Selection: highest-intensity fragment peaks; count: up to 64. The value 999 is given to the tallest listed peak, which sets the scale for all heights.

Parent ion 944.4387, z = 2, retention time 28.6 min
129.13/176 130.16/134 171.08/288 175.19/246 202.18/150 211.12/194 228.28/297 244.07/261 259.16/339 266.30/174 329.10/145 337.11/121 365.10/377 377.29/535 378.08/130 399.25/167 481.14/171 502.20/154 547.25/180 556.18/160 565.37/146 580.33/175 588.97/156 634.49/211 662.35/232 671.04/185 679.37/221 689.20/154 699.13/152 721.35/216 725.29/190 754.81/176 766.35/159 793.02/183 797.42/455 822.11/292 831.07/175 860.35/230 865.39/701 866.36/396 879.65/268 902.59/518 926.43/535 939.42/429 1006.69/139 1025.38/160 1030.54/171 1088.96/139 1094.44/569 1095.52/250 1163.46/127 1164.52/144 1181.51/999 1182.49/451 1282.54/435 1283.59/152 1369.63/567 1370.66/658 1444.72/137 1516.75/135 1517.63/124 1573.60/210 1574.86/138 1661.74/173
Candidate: INSGFSTSNDGSSSGITTR
Match probability: 99%
Molecular formula: C75H122N24O33
Monoisotopic mass: 1886.8606 Da
Error: +1.2 ppm
Bonds covered: 13 of 18
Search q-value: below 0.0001
Measured neutral mass: 1886.863 Da
Fragment matches: 175.19: y1; 211.12: b2-NH3; 228.28: b2; 259.16: y2-NH3; 377.29: y3; 502.20: b5-NH3; 547.25: y5; 634.49: y6; 679.37: a7; 721.35: y7; 766.35: a8; 831.07: y17^2+; 865.39: y9; 866.36: y9 iso1; 1094.44: y11; 1095.52: y11 iso1; 1163.46: y12-H2O; 1164.52: y12-NH3; 1181.51: y12; 1182.49: y12 iso1; 1282.54: y13; 1283.59: y13 iso1; 1369.63: y14; 1516.75: y15; 1517.63: y15 iso1; 1573.60: y16

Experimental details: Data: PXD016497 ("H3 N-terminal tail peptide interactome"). Sampled organism(s): Xenopus laevis. Sample details: material: egg extract; extract: biotinylated H3.3 N-terminal tail peptide pull-down, streptavidin beads. The peptides come from proteins digested with trypsin. Instrument: Orbitrap Fusion, HCD. Fragment m/z values are accurate only to about 0.5.